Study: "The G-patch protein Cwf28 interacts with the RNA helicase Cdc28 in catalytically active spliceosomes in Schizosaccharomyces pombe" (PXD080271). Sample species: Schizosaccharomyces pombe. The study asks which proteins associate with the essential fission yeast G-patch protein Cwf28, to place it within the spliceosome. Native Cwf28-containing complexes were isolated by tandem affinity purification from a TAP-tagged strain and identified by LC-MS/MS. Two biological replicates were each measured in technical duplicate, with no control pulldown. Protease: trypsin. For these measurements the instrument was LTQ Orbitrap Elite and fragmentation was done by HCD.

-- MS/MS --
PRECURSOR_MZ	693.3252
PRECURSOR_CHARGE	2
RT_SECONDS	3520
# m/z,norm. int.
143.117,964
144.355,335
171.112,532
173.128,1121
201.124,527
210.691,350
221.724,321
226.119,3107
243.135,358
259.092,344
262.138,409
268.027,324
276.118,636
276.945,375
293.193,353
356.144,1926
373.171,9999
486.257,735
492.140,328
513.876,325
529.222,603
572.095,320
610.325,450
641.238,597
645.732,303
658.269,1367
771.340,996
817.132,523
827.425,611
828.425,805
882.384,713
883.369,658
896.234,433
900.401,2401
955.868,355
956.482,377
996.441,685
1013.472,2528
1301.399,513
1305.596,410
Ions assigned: internal PQ 226.119, b2 243.135, y2-NH3 259.092, y2 276.118, y3-NH3 356.144, y3 373.171, y4 486.257, b5 529.222, b6-NH3 641.238, b6 658.269, b7 771.340, b8-H2O 882.384, b8-NH3 883.369, b8 900.401, b9-NH3 996.441, b9 1013.472
Ranking:
  EIDNGEIEIPQE: secure
Formula: C58H92N14O25 | Calculated monoisotopic mass: 1384.6358 Da | Bond coverage: 7 of 11 | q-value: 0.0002 | Species: Schizosaccharomyces pombe | Neutral mass: 1384.636 Da | Stretches of unproven order: E1-I2, D3-G5, Q11-E12